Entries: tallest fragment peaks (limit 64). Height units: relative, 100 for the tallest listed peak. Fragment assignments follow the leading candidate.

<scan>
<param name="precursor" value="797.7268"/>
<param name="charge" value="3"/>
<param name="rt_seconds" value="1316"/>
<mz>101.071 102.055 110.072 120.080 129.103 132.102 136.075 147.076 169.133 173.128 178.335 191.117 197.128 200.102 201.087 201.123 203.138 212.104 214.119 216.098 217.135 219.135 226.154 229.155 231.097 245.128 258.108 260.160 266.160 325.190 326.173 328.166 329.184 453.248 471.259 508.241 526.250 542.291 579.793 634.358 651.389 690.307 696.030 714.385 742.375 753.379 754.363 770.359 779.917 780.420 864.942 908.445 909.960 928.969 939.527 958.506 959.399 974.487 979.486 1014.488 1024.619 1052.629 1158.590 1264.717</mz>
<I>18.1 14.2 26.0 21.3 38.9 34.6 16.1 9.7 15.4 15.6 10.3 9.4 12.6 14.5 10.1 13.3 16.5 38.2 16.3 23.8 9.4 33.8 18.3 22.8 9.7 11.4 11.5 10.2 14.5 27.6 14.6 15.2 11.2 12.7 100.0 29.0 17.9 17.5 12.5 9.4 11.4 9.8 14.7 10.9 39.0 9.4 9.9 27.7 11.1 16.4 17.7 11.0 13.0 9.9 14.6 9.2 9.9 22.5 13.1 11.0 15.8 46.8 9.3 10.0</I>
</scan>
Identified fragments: 101.071 = immonium Q; 102.055 = immonium E; 110.072 = immonium H; 120.080 = immonium F; 132.102 = y1; 136.075 = immonium Y; 201.123 = y2-H2O; 219.135 = y2; 266.160 = b2; 326.173 = int. PVE; 329.184 = y3-H2O; 508.241 = b4-H2O; 526.250 = b4; 579.793 = b9++; 714.385 = int. PKYPVE; 742.375 = b12++; 754.363 = y13-NH3++; 770.359 = b6; 908.445 = y8; 979.486 = b16++; 1014.488 = b17-NH3++; 1158.590 = b9
Potential peptides:
#1 HKEMPFPKYPVEPFTESQSL: 0.90
Mods: none
Monoisotopic mass: 2390.1617 Da
Precursor error: -1.3 ppm
Intensity explained: 35%
Organism: Bos taurus
Order taken from the database: H1-K2, E3-M4, P5-F6, P7-Y9, P10-E12, P13-E16, S17-Q18

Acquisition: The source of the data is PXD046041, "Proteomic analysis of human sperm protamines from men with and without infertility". Source species: Homo sapiens. Sample conditions: material: sperm; extract: acid-extracted protamines, gel bands of protamine 1 and 2. The digestion used chymotrypsin. The data come from Orbitrap Fusion Lumos.